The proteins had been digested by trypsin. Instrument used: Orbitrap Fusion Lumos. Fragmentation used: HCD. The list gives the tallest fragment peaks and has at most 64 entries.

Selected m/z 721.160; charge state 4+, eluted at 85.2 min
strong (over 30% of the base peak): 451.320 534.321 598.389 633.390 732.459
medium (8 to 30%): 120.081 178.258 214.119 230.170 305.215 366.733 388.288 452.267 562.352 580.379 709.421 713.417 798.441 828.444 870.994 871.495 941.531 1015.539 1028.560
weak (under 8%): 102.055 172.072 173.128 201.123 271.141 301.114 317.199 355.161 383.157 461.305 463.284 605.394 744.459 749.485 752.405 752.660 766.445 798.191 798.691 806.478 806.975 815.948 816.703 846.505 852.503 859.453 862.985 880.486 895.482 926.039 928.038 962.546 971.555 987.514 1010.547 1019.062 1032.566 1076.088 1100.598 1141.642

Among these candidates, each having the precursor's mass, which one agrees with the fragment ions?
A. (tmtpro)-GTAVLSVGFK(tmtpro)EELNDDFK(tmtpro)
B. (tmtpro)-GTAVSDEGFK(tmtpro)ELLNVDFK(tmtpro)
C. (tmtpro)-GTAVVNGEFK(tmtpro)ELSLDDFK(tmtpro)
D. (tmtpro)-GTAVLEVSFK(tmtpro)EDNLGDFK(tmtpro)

Pick C, (tmtpro)-GTAVVNGEFK(tmtpro)ELSLDDFK(tmtpro). Matching b and y ions: 7 for A, 6 for B, 15 for C and 6 for D.

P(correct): 0.99
Identified fragments: [(102.06, "immonium E"), (120.08, "immonium F"), (172.07, "int NG"), (173.13, "int LS-CO"), (201.12, "int LS"), (214.12, "int VN"), (271.14, "int VNG"), (301.11, "int NGE"), (305.22, "whole tag"), (451.32, "y1"), (463.28, "b2"), (534.32, "b3"), (562.35, "int K(tmtpro)E"), (580.38, "y2-H2O"), (598.39, "y2"), (605.39, "a4"), (633.39, "b4"), (709.42, "int EFK(tmtpro)"), (713.42, "y3"), (732.46, "b5"), (766.45, "int GEFK(tmtpro)"), (806.48, "b10++"), (806.98, "b10++ isotope"), (828.44, "y4"), (846.51, "b6"), (870.99, "b11++"), (871.50, "b11++ isotope"), (941.53, "y5"), (962.55, "b13-NH3++"), (1010.55, "y6-H2O"), (1015.54, "b8-NH3"), (1028.56, "y6"), (1032.57, "b8"), (1141.64, "y7")]